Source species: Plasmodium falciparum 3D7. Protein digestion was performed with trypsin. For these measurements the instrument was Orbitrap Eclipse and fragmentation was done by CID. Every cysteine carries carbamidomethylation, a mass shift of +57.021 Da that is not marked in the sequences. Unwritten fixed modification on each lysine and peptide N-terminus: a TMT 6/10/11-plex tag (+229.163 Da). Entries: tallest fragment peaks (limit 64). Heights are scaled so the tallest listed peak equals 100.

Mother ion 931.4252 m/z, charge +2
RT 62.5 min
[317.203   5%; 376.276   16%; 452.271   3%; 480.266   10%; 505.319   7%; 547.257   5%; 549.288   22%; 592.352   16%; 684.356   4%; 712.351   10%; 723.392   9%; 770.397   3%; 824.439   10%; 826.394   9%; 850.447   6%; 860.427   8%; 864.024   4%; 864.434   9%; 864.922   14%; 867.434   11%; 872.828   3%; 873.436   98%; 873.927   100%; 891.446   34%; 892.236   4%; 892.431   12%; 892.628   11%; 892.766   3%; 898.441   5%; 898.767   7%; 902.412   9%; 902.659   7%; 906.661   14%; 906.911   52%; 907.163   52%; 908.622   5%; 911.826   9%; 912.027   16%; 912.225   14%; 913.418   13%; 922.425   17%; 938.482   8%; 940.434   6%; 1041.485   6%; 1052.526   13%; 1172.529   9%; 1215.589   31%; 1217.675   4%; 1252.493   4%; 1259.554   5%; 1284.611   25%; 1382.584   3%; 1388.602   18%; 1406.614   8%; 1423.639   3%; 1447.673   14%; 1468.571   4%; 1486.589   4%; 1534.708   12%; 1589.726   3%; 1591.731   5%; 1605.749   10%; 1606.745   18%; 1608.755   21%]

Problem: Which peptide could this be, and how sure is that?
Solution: SYS(+79.97)YNNTMSEK - 0.99

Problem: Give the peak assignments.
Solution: 376.276 y1 | 505.319 y2 | 592.352 y3 | 723.392 y4 | 824.439 y5 | 938.482 y6 | 1052.526 y7 | 1215.589 y8 | 1382.584 y9 | 317.203 b1 | 480.266 b2 | 1486.589 b10 | 1284.611 y9-H3PO4 | 1447.673 y10-H3PO4 | 549.288 b3-H3PO4 | 712.351 b4-H3PO4 | 826.394 b5-H3PO4 | 940.434 b6-H3PO4 | 1041.485 b7-H3PO4 | 1172.529 b8-H3PO4 | 1252.493 b8-H2O | 1259.554 b9-H3PO4 | 1388.602 b10-H3PO4 | 1468.571 b10-H2O | 452.271 a2 | 922.425 p-H2O^2

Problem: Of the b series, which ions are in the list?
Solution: b1, b2 and b10.

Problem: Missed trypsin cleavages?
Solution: No, none.